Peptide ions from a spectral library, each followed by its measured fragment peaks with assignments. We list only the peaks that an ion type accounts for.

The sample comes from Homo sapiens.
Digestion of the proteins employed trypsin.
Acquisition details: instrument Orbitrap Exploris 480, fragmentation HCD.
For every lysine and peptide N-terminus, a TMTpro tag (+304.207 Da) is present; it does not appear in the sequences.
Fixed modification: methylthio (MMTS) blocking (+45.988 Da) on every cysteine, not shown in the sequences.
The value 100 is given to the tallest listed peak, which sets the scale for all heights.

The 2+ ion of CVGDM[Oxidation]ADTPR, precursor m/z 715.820
```
    mass_to_charge = 112.087; i = 11.8; annotation = R-17 immonium
    mass_to_charge = 158.093; i = 9.5; annotation = y1-17
    mass_to_charge = 175.119; i = 56.2; annotation = y1
    mass_to_charge = 255.145; i = 33.4; annotation = y2-17
    mass_to_charge = 272.172; i = 46.6; annotation = y2
    mass_to_charge = 305.214; i = 29.1; annotation = tag ion
    mass_to_charge = 356.193; i = 25.1; annotation = y3-17
    mass_to_charge = 373.220; i = 100.0; annotation = y3
    mass_to_charge = 426.215; i = 6.0; annotation = a1
    mass_to_charge = 454.212; i = 21.9; annotation = b1
    mass_to_charge = 525.286; i = 12.3; annotation = a2
    mass_to_charge = 553.279; i = 7.2; annotation = b2
    mass_to_charge = 559.283; i = 13.8; annotation = y5
    mass_to_charge = 642.321; i = 66.1; annotation = y6-64
    mass_to_charge = 683.826; i = 35.8; annotation = precursor-64^2
    mass_to_charge = 697.334; i = 12.4; annotation = a4
    mass_to_charge = 725.329; i = 20.9; annotation = b4
    mass_to_charge = 808.364; i = 5.9; annotation = b5-64
    mass_to_charge = 879.398; i = 5.9; annotation = b6-64
    mass_to_charge = 913.437; i = 5.7; annotation = y9-64
    mass_to_charge = 994.431; i = 15.2; annotation = b7-64
```
Assignment confidence: confident, 99%

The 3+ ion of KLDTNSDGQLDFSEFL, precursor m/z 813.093
```
    mass_to_charge = 120.081; i = 100.0; annotation = F immonium
    mass_to_charge = 186.088; i = 2.3; annotation = internal-GQ
    mass_to_charge = 207.113; i = 3.1; annotation = internal-FS-28
    mass_to_charge = 217.082; i = 8.0; annotation = internal-DT
    mass_to_charge = 217.098; i = 2.9; annotation = internal-FS-18
    mass_to_charge = 235.108; i = 6.9; annotation = internal-FS
    mass_to_charge = 279.171; i = 7.4; annotation = y2
    mass_to_charge = 305.215; i = 5.2; annotation = tag ion
    mass_to_charge = 425.805; i = 2.7; annotation = b2^2
    mass_to_charge = 483.317; i = 13.2; annotation = b3^2
    mass_to_charge = 533.842; i = 8.5; annotation = b4^2
    mass_to_charge = 590.864; i = 9.3; annotation = b5^2
    mass_to_charge = 625.375; i = 2.6; annotation = b6-18^2
    mass_to_charge = 634.380; i = 4.2; annotation = b6^2
    mass_to_charge = 682.891; i = 2.6; annotation = b7-18^2
    mass_to_charge = 683.379; i = 2.5; annotation = b7-17^2
    mass_to_charge = 691.892; i = 16.3; annotation = b7^2
    mass_to_charge = 711.894; i = 2.6; annotation = b8-17^2
    mass_to_charge = 720.404; i = 5.3; annotation = b8^2
    mass_to_charge = 775.431; i = 2.9; annotation = b9-18^2
    mass_to_charge = 775.922; i = 2.5; annotation = b9-17^2
    mass_to_charge = 889.980; i = 6.2; annotation = b11-17^2
    mass_to_charge = 898.492; i = 10.0; annotation = b11^2
```
Assignment confidence: confident, 99%

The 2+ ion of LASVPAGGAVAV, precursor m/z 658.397
```
    mass_to_charge = 118.086; i = 5.2; annotation = y1
    mass_to_charge = 141.102; i = 12.3; annotation = internal-PA-28
    mass_to_charge = 169.097; i = 14.6; annotation = internal-PA
    mass_to_charge = 171.113; i = 8.6; annotation = y2-18
    mass_to_charge = 186.088; i = 3.2; annotation = internal-AGG
    mass_to_charge = 189.123; i = 7.2; annotation = y2
    mass_to_charge = 226.119; i = 26.9; annotation = internal-PAG
    mass_to_charge = 228.134; i = 1.6; annotation = internal-GAV
    mass_to_charge = 257.124; i = 3.8; annotation = internal-AGGA
    mass_to_charge = 283.140; i = 36.8; annotation = internal-PAGG
    mass_to_charge = 305.214; i = 7.4; annotation = tag ion
    mass_to_charge = 354.177; i = 15.6; annotation = internal-PAGGA
    mass_to_charge = 390.303; i = 4.8; annotation = a1
    mass_to_charge = 418.298; i = 16.6; annotation = b1
    mass_to_charge = 453.246; i = 2.2; annotation = internal-PAGGAV
    mass_to_charge = 489.335; i = 14.4; annotation = b2
    mass_to_charge = 548.373; i = 1.6; annotation = a3
    mass_to_charge = 558.357; i = 20.1; annotation = b3-18
    mass_to_charge = 576.367; i = 41.1; annotation = b3
    mass_to_charge = 647.441; i = 16.2; annotation = a4
    mass_to_charge = 675.436; i = 100.0; annotation = b4
    mass_to_charge = 843.525; i = 3.2; annotation = b6
    mass_to_charge = 957.568; i = 6.8; annotation = b8
    mass_to_charge = 1000.608; i = 2.0; annotation = a9
    mass_to_charge = 1028.605; i = 6.2; annotation = b9
```
Assignment confidence: confident, 99%

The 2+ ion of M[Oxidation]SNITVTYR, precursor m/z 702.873
```
    mass_to_charge = 112.087; i = 16.3; annotation = R-17 immonium
    mass_to_charge = 136.076; i = 36.5; annotation = Y immonium
    mass_to_charge = 158.093; i = 20.3; annotation = y1-17
    mass_to_charge = 175.119; i = 100.0; annotation = y1
    mass_to_charge = 305.215; i = 52.3; annotation = tag ion
    mass_to_charge = 321.156; i = 14.3; annotation = y2-17
    mass_to_charge = 422.204; i = 24.1; annotation = y3-17
    mass_to_charge = 452.250; i = 12.6; annotation = b1
    mass_to_charge = 538.297; i = 18.3; annotation = y4
    mass_to_charge = 589.326; i = 26.0; annotation = b3-64
    mass_to_charge = 639.346; i = 23.1; annotation = y5
    mass_to_charge = 670.879; i = 74.1; annotation = precursor-64^2
    mass_to_charge = 849.446; i = 16.9; annotation = b5-18
    mass_to_charge = 866.472; i = 48.3; annotation = y7
    mass_to_charge = 953.505; i = 35.3; annotation = y8
```
Assignment confidence: confident, 99%

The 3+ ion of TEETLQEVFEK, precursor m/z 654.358
```
    mass_to_charge = 120.081; i = 60.2; annotation = F immonium
    mass_to_charge = 187.144; i = 6.8; annotation = internal-TL-28
    mass_to_charge = 201.123; i = 5.9; annotation = internal-EV-28
    mass_to_charge = 215.139; i = 4.9; annotation = internal-TL
    mass_to_charge = 229.118; i = 3.1; annotation = internal-EV
    mass_to_charge = 230.114; i = 6.1; annotation = internal-QE-28
    mass_to_charge = 240.098; i = 7.4; annotation = internal-QE-18
    mass_to_charge = 242.150; i = 12.0; annotation = internal-LQ
    mass_to_charge = 249.124; i = 6.3; annotation = internal-FE-28
    mass_to_charge = 258.108; i = 24.2; annotation = internal-QE
    mass_to_charge = 277.119; i = 4.5; annotation = internal-FE
    mass_to_charge = 305.215; i = 15.0; annotation = tag ion
    mass_to_charge = 406.262; i = 15.1; annotation = b1
    mass_to_charge = 451.320; i = 61.5; annotation = y1
    mass_to_charge = 507.310; i = 3.1; annotation = a2
    mass_to_charge = 535.305; i = 25.9; annotation = b2
    mass_to_charge = 562.352; i = 9.6; annotation = y2-18
    mass_to_charge = 580.362; i = 42.2; annotation = y2
    mass_to_charge = 636.351; i = 8.0; annotation = a3
    mass_to_charge = 664.347; i = 57.0; annotation = b3
    mass_to_charge = 727.430; i = 48.0; annotation = y3
    mass_to_charge = 737.398; i = 11.5; annotation = a4
    mass_to_charge = 747.384; i = 59.9; annotation = b4-18
    mass_to_charge = 765.395; i = 100.0; annotation = b4
    mass_to_charge = 826.499; i = 9.1; annotation = y4
    mass_to_charge = 850.484; i = 9.1; annotation = a5
    mass_to_charge = 860.469; i = 9.1; annotation = b5-18
    mass_to_charge = 878.478; i = 39.9; annotation = b5
    mass_to_charge = 955.540; i = 3.3; annotation = y5
    mass_to_charge = 1006.536; i = 10.2; annotation = b6
    mass_to_charge = 1135.580; i = 10.3; annotation = b7
```
Assignment confidence: confident, 99%